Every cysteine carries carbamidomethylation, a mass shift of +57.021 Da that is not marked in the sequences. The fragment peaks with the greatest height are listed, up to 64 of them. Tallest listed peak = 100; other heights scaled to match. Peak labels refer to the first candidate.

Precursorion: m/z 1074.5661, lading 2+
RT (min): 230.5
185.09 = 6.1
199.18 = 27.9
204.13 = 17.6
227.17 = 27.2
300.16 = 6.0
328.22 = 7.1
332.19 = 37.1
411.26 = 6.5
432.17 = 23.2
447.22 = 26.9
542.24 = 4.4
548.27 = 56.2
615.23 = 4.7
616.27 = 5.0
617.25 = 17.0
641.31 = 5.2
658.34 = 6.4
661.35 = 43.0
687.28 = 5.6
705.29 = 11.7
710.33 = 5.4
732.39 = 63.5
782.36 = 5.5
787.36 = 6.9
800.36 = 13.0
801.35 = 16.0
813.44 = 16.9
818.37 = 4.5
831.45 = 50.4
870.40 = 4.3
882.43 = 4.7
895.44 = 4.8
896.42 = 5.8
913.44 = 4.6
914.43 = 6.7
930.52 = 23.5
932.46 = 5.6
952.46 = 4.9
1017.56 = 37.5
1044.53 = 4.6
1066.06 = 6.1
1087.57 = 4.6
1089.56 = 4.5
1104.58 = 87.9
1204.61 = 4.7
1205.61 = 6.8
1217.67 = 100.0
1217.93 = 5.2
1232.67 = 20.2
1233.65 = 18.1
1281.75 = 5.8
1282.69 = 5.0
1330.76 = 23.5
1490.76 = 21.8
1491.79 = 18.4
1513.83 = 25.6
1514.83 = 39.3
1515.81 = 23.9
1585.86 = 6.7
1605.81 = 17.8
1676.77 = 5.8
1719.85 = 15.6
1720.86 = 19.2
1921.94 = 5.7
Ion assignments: 204.13 -> y2, 332.19 -> y4, 447.22 -> y5, 548.27 -> y6, 661.35 -> y7, 732.39 -> y8, 831.45 -> y9, 930.52 -> y10, 1017.56 -> y11, 1104.58 -> y12, 1217.67 -> y13, 1330.76 -> y14, 1605.81 -> y16, 1719.85 -> y17, 1921.94 -> y19, 227.17 -> b2, 328.22 -> b3, 658.34 -> b6, 818.37 -> b7, 1044.53 -> b9, 813.44 -> y9-H2O, 1087.57 -> y12-NH3, 952.46 -> y19-H2O(2+), 411.26 -> b4-H2O, 641.31 -> b6-NH3, 800.36 -> b7-H2O, 801.35 -> b7-NH3, 913.44 -> b8-H2O, 914.43 -> b8-NH3, 199.18 -> a2, 1066.06 -> parent-NH3(2+), 432.17 -> internal TTND, 1720.86 -> y17 13C
Leading candidate: LITTNDCILSSVVALTN[Deamidated]GAGK
Probability correct: 0.99
Runners-up: n/a
PTMs: deamidation on N17 | Elemental formula: C91H158N24O33S | Monoisotopic mass: 2147.1144 Da | Precursor error: +1.5 ppm | Intensity explained: 72% | Species: Homo sapiens | Precursor neutral mass: 2147.118 Da | Order taken from the database: G18-A19, G20-K21

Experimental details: Taxon: Homo sapiens. Sample conditions: material: peripheral blood mononuclear cell nuclear extract; treatment: none (nuclear proteome); extract: nuclear extract, FASP digest; method: label-free, SAX fractionation; fraction: SAX pH 6. For digestion, trypsin was used. Acquired with HCD fragmentation.